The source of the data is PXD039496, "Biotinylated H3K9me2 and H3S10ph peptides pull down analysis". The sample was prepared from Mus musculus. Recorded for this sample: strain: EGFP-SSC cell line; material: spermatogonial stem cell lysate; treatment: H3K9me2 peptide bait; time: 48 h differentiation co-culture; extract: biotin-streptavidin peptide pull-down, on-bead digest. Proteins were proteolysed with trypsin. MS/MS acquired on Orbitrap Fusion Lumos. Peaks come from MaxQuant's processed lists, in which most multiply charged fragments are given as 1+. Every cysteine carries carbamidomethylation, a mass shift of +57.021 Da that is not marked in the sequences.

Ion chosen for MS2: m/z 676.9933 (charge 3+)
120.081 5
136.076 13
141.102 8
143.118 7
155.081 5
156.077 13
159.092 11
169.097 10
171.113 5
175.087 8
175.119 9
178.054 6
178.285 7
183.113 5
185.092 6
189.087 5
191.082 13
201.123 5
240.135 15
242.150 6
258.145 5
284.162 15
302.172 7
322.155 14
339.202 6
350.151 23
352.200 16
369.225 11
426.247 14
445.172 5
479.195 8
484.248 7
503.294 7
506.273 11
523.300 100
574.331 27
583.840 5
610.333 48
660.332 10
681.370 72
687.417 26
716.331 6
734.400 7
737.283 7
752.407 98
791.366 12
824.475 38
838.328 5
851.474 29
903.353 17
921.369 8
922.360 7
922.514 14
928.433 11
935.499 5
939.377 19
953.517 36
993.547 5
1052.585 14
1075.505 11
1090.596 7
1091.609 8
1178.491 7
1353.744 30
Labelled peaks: y1 +R at 175.12; y3 +PP at 369.23; y4 +G at 426.25; y5 +P at 523.30; y6 +S at 610.33; y7 +A at 681.37; y8 +A at 752.41; y9 +V at 851.47; y10 +A at 922.51; y11 +A at 993.55; y12 +P at 1090.60; b2 +YW at 350.15; b3 +E at 479.20; b5 +EE at 737.28; b6 +T at 838.33; b7 +T at 939.38; y3-NH3 at 352.20; y5-NH3 at 506.27; y8-H2O at 734.40; b7-H2O at 921.37; a2 at 322.16; internal PA-CO at 141.10; internal AV-CO at 143.12; internal PG at 155.08; internal PA at 169.10; internal AV at 171.11; internal SP at 185.09; internal PAA at 240.14; internal AAV at 242.15; internal PAAV at 339.20; internal WEE at 445.17; Y immonium at 136.08; W immonium at 159.09; y12 iso1 at 1091.61
Best match: YWEEETTPAAVAASPGPPR
Match probability: 0.99
PTMs: none
Chemical formula: C91H133N23O30
Calculated monoisotopic mass: 2027.9589 Da
Error: -0.4 ppm
Cleavages seen: 15 of 18
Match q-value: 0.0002
Protein's organism: Mus musculus
Order taken from the database: Y1-W2